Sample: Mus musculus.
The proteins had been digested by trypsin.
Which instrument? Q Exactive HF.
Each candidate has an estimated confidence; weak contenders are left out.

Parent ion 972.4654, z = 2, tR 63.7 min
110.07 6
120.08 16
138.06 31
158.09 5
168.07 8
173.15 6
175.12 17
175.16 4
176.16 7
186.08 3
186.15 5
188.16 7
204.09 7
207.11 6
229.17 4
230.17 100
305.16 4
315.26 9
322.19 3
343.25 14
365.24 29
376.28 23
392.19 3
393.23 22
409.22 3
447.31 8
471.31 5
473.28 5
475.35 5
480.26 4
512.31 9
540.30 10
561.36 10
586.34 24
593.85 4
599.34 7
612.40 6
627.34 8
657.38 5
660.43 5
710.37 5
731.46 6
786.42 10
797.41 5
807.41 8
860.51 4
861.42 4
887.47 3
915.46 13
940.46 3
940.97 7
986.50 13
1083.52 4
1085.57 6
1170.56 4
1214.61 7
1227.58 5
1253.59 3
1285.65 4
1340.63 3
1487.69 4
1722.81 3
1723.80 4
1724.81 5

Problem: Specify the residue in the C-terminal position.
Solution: It is arginine (R).

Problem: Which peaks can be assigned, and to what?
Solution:
y1	175.12
y2	322.19
y3	409.22
y4	480.26
y7	807.41
y9	1083.52
y10	1170.56
b1	393.23
b2	540.30
b3	627.34
y1-NH3	158.09
y2-NH3	305.16
y3-NH3	392.19
y11-CH4SO	1253.59
y12-CH4SO	1340.63
y13-CH4SO	1487.69
b4-CH4SO	710.37
b5-CH4SO	797.41
a1	365.24
a2	512.31
a3	599.34
prec-CH4SO 2+	940.46
Imm-F	120.08
tag ion	230.17
prec-CH4SO 2+ isotope	940.97

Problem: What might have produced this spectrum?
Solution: [+229.1629]-YFSM[+15.9949]SFENNVASFR, 99%
Likely co-fragmented peptide: [+229.1629]-LQDAEEAVEAVNAK[+229.1629], 2+, precursor 973.04. Ions: y1 376.28, y2 447.31, b2 471.31, y3 561.36, b3 586.34, b4 657.38, y4 660.43, y5 731.46, b5 786.42, y6 860.51, b6 915.46, b7 986.50, b8 1085.57, b9 1214.61, b10 1285.65